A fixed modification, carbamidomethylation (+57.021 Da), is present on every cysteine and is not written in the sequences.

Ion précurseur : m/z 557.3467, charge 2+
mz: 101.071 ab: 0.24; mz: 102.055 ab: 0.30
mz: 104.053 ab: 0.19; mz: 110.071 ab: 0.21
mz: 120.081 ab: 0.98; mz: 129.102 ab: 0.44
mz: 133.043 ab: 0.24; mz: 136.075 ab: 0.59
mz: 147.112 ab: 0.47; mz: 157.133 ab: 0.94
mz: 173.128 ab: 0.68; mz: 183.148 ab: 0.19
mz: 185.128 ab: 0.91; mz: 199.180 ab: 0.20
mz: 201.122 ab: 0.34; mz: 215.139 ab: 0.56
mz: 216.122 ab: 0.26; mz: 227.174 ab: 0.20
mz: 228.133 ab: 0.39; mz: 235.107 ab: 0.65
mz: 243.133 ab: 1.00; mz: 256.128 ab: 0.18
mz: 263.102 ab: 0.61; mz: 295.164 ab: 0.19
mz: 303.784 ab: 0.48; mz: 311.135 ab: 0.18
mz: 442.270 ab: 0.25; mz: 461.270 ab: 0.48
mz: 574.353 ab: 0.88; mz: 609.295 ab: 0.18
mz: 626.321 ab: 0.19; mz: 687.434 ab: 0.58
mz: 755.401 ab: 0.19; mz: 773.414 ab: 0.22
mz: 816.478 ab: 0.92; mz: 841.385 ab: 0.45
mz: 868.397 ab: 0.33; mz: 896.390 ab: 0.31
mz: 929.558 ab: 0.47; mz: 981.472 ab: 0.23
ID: ALIEIISQVK - secure
PTMs: none; Elemental formula: C51H92N12O15; Mass error: -1.5 ppm; Intensity explained: 38%; Cleavages seen: 6 of 9; Precursor neutral mass: 1112.679 Da; Order not shown by the fragments: A1-L2, S7-V9
Fragment matches:
147.112	y1
461.270	y4
574.353	y5
687.434	y6
816.478	y7
929.558	y8
185.128	b2
129.102	y1-H2O
157.133	a2
101.071	immonium Q
102.055	immonium E

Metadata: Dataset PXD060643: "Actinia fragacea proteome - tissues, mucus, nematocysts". The biological material was derived from Actinia fragacea. Experimental condition: extract: SDT buffer protein extract, trypsin digest. Protein cleavage by trypsin. MS/MS on Q Exactive HF, fragmentation by HCD.